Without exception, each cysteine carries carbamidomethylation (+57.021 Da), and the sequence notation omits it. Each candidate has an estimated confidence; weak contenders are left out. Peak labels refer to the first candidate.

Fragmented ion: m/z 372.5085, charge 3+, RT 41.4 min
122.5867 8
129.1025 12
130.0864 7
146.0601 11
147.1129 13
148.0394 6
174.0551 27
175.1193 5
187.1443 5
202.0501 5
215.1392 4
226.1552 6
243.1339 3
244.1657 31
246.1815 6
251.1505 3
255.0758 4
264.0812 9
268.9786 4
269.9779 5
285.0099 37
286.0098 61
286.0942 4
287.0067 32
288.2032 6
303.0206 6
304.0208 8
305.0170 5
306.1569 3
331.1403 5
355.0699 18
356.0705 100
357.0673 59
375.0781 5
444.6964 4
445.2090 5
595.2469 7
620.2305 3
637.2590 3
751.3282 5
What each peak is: 122.5867 -> y2 2+; 129.1025 -> y1-H2O; 130.0864 -> y1-NH3; 147.1129 -> y1; 226.1552 -> y2-H2O; 244.1657 -> y2; 444.6964 -> y7 2+; 445.2090 -> y3-NH3; 637.2590 -> b6-NH3; 751.3282 -> y6
First choice: NIHSSDW[+31.9898]PK
Confidence: 40%
Measured neutral mass: 1114.504 Da

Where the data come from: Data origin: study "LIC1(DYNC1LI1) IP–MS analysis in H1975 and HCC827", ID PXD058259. Organism: Homo sapiens. The protease here was trypsin. The fragmentation method was HCD.